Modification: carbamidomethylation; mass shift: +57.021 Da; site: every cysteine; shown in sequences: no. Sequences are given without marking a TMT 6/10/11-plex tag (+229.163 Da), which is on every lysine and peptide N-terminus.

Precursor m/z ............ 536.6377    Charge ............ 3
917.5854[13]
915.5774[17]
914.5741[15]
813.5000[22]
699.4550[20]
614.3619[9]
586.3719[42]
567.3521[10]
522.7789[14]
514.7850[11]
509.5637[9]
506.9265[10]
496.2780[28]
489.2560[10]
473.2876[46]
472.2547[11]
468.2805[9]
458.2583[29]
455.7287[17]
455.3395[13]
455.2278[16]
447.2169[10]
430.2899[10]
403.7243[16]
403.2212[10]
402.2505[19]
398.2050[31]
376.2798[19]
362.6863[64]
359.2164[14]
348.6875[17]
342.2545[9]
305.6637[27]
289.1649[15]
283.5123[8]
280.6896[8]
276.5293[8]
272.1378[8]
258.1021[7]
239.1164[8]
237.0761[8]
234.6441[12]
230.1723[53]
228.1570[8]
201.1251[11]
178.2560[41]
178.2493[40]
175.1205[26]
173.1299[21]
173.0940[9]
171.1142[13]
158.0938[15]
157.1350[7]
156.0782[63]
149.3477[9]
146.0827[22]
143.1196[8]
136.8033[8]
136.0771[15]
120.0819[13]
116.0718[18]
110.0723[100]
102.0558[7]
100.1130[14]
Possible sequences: {"EHNNANILALGGR": "confident, 99%"}
Mods: only the fixed ones; Explained intensity: 49%; Bond coverage: 11 of 12; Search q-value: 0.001; Protein: Sugar-phosphate isomerase, RpiB/LacA/LacB family (Dhaf_4828, B8FZ71); Precursor neutral mass: 1606.891 Da; Residues whose order the peaks leave open: none
Labelled peaks: 175.12 [y1] | 289.16 [y3] | 402.25 [y4] | 473.29 [y5] | 586.37 [y6] | 699.46 [y7] | 813.50 [y8] | 359.22 [b1] | 496.28 [b2] | 305.66 [b3(2+)] | 362.69 [b4(2+)] | 398.21 [b5(2+)] | 455.23 [b6(2+)] | 158.09 [y1-NH3] | 272.14 [y3-NH3] | 468.28 [a2] | 143.12 [internal LG-CO] | 171.11 [internal LG] | 102.06 [immonium E] | 110.07 [immonium H] | 230.17 [intact tag] | 455.73 [b6(2+)+i]

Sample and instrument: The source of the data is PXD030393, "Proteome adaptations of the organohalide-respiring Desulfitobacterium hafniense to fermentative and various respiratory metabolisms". The sample is from Desulfitobacterium hafniense DCB-2. Desulfitobacterium hafniense strain DCB-2 was grown in six conditions (pyruvate fermentation and five respiratory combinations of electron donors: pyruvate, lactate, H2; and acceptors: fumarate, the organohalide 3-chloro-4-hydroxyphenylacetate) to identify proteins linked to each energy metabolism. Triplicate cultures (18 samples) were split over two TMT10plex sets with a pooled bridge channel, each set fractionated into 12 OFF-Gel fractions. Digestion protease: trypsin. Instrument = Orbitrap Fusion Lumos; fragmentation = HCD.